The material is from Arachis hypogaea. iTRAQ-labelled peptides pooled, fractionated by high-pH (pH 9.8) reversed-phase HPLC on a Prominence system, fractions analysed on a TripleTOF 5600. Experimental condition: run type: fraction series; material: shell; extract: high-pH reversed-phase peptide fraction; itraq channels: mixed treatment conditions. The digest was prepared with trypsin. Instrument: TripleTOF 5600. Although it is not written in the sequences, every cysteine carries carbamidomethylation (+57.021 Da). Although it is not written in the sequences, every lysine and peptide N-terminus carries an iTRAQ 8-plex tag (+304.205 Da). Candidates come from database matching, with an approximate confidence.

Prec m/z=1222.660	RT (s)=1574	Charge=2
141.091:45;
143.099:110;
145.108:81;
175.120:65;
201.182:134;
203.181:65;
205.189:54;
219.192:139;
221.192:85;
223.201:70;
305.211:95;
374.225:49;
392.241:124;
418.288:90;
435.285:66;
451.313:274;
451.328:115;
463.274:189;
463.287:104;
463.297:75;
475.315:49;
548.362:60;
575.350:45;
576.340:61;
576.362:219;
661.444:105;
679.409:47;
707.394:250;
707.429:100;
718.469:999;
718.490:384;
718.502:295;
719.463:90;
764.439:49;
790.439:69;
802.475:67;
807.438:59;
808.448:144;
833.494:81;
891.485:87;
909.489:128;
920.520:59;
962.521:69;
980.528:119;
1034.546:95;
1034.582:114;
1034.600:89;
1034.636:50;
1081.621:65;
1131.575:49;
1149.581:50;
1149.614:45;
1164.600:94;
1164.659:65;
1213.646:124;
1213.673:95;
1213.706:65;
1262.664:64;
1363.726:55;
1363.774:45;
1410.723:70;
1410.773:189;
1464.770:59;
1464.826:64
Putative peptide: SAIMTTATTLDNSN[Deamidated]GPIK [0.99]
Modified residues: deamidation on N14 | Monoisotopic mass: 2443.3090 Da | Bonds covered: 16 of 17 | Precursor neutral mass: 2443.305 Da | Residues the ladder does not order: P16-I17
What each peak is:
305.21 → intact tag
392.24 → b1
435.29 → a2
451.31 → y1
463.29 → b2
548.36 → a3
576.36 → b3
661.44 → y3
679.41 → a4
707.39 → b4
718.47 → y4
790.44 → b5-18
808.45 → b5
833.49 → y5
891.49 → b6-18
909.49 → b6
920.52 → y6
962.52 → b7-18
980.53 → b7
1034.58 → y7
1131.58 → y8-18
1149.61 → y8
1164.60 → b9-18
1213.65 → precursor-18(2+)
1262.66 → y9
1363.73 → y10
1410.72 → b11
1464.77 → y11